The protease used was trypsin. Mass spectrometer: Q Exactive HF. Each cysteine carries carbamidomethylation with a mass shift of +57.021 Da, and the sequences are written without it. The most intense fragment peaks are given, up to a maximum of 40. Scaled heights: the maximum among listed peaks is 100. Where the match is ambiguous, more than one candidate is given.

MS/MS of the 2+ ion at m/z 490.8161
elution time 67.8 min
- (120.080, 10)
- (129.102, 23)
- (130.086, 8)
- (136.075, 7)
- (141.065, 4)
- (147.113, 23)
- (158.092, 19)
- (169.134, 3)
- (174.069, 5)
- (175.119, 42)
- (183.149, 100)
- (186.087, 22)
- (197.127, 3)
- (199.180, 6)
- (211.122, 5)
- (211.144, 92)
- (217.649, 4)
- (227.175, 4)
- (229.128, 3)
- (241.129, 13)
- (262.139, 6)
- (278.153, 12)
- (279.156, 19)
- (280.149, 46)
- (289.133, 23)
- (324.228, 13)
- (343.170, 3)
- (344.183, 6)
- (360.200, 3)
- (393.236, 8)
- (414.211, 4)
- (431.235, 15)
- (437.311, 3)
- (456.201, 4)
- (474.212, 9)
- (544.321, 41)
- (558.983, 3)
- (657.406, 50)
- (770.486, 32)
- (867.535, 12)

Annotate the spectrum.
175.12 y1; 360.20 y3; 431.24 y4; 544.32 y5; 657.41 y6; 770.49 y7; 867.54 y8; 211.14 b2; 324.23 b3; 437.31 b4; 158.09 y1-17; 229.13 y2-17; 343.17 y3-17; 414.21 y4-17; 183.15 a2; 186.09 int AN; 199.18 int LI-28; 227.18 int LI

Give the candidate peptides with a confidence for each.
IPLIIANAR - 99%